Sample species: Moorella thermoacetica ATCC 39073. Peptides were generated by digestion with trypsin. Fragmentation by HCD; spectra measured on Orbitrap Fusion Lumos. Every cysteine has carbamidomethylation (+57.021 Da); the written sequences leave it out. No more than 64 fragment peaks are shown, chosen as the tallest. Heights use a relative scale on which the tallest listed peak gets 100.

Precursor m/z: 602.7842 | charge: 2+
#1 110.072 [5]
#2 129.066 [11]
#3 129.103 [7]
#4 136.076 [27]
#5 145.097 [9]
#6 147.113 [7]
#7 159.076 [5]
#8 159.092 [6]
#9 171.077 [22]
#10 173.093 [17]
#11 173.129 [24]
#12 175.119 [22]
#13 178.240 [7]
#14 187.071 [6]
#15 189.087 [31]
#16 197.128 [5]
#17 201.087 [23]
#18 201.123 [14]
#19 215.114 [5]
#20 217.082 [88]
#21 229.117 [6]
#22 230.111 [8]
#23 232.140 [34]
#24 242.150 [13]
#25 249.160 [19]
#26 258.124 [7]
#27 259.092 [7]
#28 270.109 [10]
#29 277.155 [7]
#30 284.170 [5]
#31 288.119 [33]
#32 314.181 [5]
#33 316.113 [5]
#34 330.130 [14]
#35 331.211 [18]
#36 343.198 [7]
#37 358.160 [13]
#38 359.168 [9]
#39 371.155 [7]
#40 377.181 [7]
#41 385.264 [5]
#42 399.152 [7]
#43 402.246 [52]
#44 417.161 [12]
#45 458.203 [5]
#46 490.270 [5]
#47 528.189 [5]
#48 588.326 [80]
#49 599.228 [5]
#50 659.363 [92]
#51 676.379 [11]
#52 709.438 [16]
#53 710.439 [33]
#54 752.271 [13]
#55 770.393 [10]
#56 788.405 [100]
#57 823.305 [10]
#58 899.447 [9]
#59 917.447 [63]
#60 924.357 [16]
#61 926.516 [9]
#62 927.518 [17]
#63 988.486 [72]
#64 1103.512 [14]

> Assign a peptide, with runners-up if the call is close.
TDAEEAWAVGR
Estimated confidence: 0.99

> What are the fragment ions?
175.12: y1, 232.14: y2, 331.21: y3, 402.25: y4, 588.33: y5, 659.36: y6, 788.41: y7, 917.45: y8, 988.49: y9, 1103.51: y10, 217.08: b2, 288.12: b3, 417.16: b4, 215.11: y2-NH3, 314.18: y3-NH3, 770.39: y7-H2O, 270.11: b3-H2O, 399.15: b4-H2O, 528.19: b5-H2O, 599.23: b6-H2O, 189.09: a2, 159.08: int(DA-CO), 173.09: int(AE-CO), 187.07: int(DA), 201.09: int(AE), 258.12: int(AW), 259.09: int(EE), 316.11: int(DAE), 330.13: int(AEE), 458.20: int(EAWA), 159.09: immonium W

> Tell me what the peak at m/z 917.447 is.
m/z: 917.447 | Ion: y8 | Description: the last 8 residues (EEAWAVGR), charge 1+